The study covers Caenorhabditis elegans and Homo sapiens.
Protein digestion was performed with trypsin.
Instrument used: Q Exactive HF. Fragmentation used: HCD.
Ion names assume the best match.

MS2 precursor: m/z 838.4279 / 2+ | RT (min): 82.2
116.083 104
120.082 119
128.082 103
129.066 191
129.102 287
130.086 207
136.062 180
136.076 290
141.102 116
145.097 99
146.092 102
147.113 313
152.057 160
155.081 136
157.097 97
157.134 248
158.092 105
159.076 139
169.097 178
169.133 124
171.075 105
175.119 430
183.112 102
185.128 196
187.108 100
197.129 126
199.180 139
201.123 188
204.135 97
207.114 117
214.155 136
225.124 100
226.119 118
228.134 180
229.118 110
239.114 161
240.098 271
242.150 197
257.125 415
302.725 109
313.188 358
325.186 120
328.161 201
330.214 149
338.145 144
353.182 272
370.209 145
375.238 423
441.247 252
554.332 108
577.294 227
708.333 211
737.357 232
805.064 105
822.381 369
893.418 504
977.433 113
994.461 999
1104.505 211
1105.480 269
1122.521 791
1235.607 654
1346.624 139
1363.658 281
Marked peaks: [(175.119, "y1+ +R"), (375.238, "y3+ +SI"), (577.294, "y5+ +SD"), (708.333, "y6+ +M"), (822.381, "y7+ +N"), (893.418, "y8+ +A"), (994.461, "y9+ +T"), (1122.521, "y10+ +Q"), (1235.607, "y11+ +L"), (1363.658, "y12+ +Q"), (185.128, "b2+ +LA"), (313.188, "b3+ +Q"), (441.247, "b4+ +Q"), (554.332, "b5+ +L"), (158.092, "y1-NH3+"), (977.433, "y9-NH3+"), (1104.505, "y10-H2O+"), (1105.480, "y10-NH3+"), (1346.624, "y12-NH3+"), (737.357, "y13-H2O++"), (157.134, "a2+"), (183.112, "int SI-H2O"), (201.123, "int SI"), (214.155, "int QL-CO"), (242.150, "int QL"), (257.125, "int QQ"), (328.161, "int AQQ"), (370.209, "int QQL")]
Peptide candidates: {"LAQQLQTANMSDSIR": "99%"}
PTMs: none
Mass error: +3.2 ppm
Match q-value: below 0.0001
Species: Caenorhabditis elegans
Order taken from the database: L1-A2, S11-D12, S13-I14